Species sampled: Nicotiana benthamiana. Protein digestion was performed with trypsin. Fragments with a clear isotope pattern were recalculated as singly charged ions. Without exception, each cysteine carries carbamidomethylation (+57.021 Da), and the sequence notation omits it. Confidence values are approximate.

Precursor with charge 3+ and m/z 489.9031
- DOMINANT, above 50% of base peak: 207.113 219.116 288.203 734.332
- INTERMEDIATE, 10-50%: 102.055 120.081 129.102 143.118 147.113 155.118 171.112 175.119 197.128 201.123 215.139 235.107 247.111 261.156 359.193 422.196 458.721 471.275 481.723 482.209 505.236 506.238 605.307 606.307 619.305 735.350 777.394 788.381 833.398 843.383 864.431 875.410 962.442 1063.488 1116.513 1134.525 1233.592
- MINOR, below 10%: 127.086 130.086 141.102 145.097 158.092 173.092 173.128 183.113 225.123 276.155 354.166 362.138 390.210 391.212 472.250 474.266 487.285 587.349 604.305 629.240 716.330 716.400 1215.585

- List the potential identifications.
  SFVATSSDADKPDK 0.99

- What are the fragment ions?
  147.113 y1, 359.193 y3, 487.285 y4, 788.381 y7, 875.410 y8, 962.442 y9, 481.723 y9++, 1063.488 y10, 1134.525 y11, 1233.592 y12, 235.107 b2, 129.102 y1-H2O, 130.086 y1-NH3, 1116.513 y11-H2O, 1215.585 y12-H2O, 207.113 a2, 120.081 imm(F)

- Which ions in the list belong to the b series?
  b2.